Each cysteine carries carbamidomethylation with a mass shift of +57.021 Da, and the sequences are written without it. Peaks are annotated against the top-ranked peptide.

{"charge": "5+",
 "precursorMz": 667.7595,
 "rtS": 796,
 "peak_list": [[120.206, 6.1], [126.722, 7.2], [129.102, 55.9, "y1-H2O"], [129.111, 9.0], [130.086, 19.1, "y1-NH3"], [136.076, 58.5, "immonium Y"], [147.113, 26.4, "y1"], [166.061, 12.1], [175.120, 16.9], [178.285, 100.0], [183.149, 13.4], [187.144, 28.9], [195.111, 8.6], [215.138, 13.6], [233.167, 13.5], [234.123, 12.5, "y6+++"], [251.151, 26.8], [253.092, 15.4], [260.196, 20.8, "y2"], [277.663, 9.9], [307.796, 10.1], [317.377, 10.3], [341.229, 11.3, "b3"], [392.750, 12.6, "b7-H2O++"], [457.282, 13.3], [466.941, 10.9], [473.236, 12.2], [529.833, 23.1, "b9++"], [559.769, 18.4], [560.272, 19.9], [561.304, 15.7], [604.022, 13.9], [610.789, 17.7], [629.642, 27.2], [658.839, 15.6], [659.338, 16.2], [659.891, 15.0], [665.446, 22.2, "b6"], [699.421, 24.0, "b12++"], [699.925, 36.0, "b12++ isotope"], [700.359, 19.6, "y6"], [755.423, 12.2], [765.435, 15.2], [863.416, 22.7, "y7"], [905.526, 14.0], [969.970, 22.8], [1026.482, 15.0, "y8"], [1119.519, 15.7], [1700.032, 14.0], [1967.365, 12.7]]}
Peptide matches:
- LARPVKHQKPLEPSVQLHSYYYSTHDLK (90%)
PTMs: none
Molecular formula: C153H236N42O42
Precursor error: -0.3 ppm
Explained intensity: 39%
Cleavages seen: 9 of 27
Measured neutral mass: 3333.761 Da

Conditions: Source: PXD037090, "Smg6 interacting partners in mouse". Species of origin: Mus musculus. Experimental condition: material: chromatoid body from testis; genotype: control (Smg6 floxed, Ngn3-Cre negative); extract: DDX4 immunoprecipitation (chromatoid body isolation). Proteins were cut into peptides with trypsin. The peptide ions were fragmented by HCD; the mass spectrometer was LTQ Orbitrap Elite.